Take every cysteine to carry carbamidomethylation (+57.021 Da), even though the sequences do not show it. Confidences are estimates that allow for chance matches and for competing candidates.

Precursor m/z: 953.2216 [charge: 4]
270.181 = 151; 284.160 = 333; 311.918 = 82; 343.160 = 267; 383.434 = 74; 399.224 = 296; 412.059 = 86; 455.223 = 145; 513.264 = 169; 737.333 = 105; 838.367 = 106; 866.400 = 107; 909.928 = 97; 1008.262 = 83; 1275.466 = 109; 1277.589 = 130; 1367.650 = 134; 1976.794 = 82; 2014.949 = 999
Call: AVVENPTANEQVDLTTIPVSPGGDKPEGGVTSSSDDVK (90%)
Mods: none | Elemental formula: C160H261N43O64 | Error: +2.2 ppm | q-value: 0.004
Annotation:
ion	m/z
b3	270.181
PVS internal	284.160
VEN internal	343.160
b4	399.224
PGGDK internal	455.223
b5	513.264
y7	737.333
y8	838.367
y18(2+)	866.400
y19(2+)	909.928
y13	1277.589
b13	1367.650
y21	2014.949

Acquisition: Sample source (organism): Verticillium dahliae JR2. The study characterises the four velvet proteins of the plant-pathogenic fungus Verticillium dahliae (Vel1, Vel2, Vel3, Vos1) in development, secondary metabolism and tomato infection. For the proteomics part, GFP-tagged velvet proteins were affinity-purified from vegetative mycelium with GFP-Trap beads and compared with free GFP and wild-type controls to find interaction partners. The sample: strain: JR2; material: mycelium; medium: potato dextrose medium; time: 72 h growth; extract: GFP-Trap affinity pull-down. The digesting enzyme was trypsin. Which instrument? Q Exactive HF. Fragment m/z values are singly charged equivalents where a charge could be assigned, and as recorded otherwise.